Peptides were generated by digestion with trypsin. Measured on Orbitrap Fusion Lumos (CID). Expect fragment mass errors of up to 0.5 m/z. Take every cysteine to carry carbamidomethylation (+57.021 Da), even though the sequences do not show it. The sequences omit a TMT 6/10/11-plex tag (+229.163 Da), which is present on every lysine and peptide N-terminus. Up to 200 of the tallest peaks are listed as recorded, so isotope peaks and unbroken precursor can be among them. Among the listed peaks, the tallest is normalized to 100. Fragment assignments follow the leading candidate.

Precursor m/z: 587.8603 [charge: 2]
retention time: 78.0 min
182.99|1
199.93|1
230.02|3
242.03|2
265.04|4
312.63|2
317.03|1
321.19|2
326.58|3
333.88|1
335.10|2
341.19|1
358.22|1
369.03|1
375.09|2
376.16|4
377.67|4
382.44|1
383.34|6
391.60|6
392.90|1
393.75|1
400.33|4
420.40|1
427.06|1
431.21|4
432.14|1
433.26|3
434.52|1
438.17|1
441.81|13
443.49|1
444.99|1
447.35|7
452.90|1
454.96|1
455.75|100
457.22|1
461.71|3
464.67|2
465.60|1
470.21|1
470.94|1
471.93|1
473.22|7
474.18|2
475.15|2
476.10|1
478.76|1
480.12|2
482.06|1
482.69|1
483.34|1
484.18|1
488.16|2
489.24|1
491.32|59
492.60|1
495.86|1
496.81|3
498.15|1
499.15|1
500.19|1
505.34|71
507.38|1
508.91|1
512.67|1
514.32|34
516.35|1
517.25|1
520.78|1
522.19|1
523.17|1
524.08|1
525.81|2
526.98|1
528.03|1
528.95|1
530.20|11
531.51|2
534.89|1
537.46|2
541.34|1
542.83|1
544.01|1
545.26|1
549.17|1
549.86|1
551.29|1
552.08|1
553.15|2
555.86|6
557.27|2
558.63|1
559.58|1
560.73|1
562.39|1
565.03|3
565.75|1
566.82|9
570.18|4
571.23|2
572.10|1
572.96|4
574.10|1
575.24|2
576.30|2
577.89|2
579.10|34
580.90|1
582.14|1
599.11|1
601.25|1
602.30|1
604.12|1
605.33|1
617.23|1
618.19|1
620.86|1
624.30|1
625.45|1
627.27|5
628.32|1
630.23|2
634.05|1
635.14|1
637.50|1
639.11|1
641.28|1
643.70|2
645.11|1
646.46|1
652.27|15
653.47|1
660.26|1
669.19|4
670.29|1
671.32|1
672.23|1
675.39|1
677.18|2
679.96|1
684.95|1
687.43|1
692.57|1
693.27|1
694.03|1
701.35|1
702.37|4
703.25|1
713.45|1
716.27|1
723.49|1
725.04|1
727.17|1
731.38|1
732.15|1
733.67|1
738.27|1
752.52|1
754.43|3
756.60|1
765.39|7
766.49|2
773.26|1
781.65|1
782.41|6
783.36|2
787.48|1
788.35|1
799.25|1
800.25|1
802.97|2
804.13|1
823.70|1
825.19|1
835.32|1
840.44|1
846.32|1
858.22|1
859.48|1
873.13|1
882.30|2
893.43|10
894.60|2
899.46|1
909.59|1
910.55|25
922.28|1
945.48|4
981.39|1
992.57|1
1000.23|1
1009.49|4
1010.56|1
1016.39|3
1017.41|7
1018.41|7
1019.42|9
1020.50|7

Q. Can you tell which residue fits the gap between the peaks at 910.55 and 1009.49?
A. Subtraction gives 98.94, which matches the residue mass of valine (V) (99.07).

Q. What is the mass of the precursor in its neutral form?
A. The neutral mass is 1173.706 Da, from (m/z − 1.00728) × 2.

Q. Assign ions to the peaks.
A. 265.04 = y2 +VF, 702.37 = y6, 473.22 = b2 +SR, 570.18 = b3 +P, 782.41 = b5 +VL, 910.55 = b6 +Q, 455.75 = b6(2+), 1009.49 = b7 +V, 505.34 = b7(2+), 375.09 = y3-H2O, 376.16 = y3-NH3, 652.27 = b4-NH3, 765.39 = b5-NH3, 893.43 = b6-NH3, 754.43 = a5, 579.10 = precursor-H2O(2+), 474.18 = b2 M+1, 571.23 = b3 M+1, 703.25 = y6 M+1, 766.49 = b5-NH3 M+1, 783.36 = b5 M+1, 894.60 = b6-NH3 M+1, 1010.56 = b7 M+1

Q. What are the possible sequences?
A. SRPVLQVF
Conf.: 99%